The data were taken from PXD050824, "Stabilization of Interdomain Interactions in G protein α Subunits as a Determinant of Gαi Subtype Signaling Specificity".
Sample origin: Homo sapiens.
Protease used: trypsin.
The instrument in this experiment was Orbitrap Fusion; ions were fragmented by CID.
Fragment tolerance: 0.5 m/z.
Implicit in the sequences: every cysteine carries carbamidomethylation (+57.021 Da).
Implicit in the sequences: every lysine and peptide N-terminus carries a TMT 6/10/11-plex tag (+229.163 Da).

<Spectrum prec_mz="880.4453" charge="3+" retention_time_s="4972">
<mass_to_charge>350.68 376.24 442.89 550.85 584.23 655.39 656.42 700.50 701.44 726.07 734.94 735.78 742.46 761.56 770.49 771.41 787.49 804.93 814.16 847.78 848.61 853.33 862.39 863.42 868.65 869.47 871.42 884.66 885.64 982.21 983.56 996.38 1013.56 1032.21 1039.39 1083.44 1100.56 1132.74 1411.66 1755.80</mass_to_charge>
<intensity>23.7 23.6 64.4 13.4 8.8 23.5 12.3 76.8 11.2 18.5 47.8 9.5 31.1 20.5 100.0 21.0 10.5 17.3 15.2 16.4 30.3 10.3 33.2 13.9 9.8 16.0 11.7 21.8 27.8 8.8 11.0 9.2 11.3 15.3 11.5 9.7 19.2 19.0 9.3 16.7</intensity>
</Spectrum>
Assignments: 376.24 -> y1 +K, 700.50 -> y5, 350.68 -> y5++, 787.49 -> y6 +S, 884.66 -> y7 +P, 442.89 -> y7++, 1013.56 -> y8 +E, 1100.56 -> y9 +S, 550.85 -> y9++, 584.23 -> b4, 655.39 -> b5 +A, 742.46 -> b6 +S, 1411.66 -> b12, 734.94 -> b13++ +G, 770.49 -> b14++ +A, 814.16 -> b15++ +S, 1755.80 -> b16 +E, 1132.74 -> b22++, 726.07 -> b13-H2O++, 761.56 -> b14-H2O++, 804.93 -> b15-H2O++, 869.47 -> b16-H2O++, 656.42 -> b5 isotope, 701.44 -> y5 isotope
Putative peptide: EGPAASPAENEEGASEPSPGGIK
Probability: 0.99
Molecular formula: C106[13C]8H181N27[15N]2O42
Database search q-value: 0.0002
From protein: AP-4 complex accessory subunit RUSC2 (RUSC2, Q8N2Y8)
Taxon: Homo sapiens